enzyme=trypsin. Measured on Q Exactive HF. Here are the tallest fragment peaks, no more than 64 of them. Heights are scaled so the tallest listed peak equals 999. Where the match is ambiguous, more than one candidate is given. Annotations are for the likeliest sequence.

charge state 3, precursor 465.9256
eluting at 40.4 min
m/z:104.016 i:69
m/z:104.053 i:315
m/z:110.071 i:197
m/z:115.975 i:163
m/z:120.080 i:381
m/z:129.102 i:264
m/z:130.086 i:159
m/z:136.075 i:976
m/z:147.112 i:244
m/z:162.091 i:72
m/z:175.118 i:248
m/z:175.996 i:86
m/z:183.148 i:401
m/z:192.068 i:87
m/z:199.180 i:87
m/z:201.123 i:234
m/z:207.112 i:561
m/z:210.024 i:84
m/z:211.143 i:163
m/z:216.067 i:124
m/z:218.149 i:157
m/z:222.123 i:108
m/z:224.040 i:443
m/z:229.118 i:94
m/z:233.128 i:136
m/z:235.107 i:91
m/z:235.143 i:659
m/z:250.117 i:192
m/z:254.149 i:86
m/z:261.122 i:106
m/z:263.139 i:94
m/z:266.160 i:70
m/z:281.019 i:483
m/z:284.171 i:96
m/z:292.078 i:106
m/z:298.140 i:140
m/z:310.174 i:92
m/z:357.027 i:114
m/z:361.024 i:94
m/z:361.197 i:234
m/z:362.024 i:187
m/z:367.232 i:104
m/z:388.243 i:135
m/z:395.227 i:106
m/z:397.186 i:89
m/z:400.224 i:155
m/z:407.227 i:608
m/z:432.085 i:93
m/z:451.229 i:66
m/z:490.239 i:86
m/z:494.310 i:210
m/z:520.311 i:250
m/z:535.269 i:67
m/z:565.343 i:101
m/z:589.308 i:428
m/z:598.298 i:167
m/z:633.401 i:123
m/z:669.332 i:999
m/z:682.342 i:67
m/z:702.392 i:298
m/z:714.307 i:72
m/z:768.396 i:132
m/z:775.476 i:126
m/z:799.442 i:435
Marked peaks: {"147.112": "y1", "284.171": "y2", "494.310": "y4", "565.343": "y5", "775.476": "y7", "388.243": "y7^2", "235.107": "b2", "129.102": "y1-H2O", "130.086": "y1-NH3", "266.160": "y2-H2O", "207.112": "a2", "110.071": "immonium H", "120.080": "immonium F"}
Rank 1: SFDLSAPIAPLHK [near certain, 99%]
Modified residues: none
Calculated monoisotopic mass: 1394.7558 Da
Mass error: -0.6 ppm
Share of listed intensity explained: 19%
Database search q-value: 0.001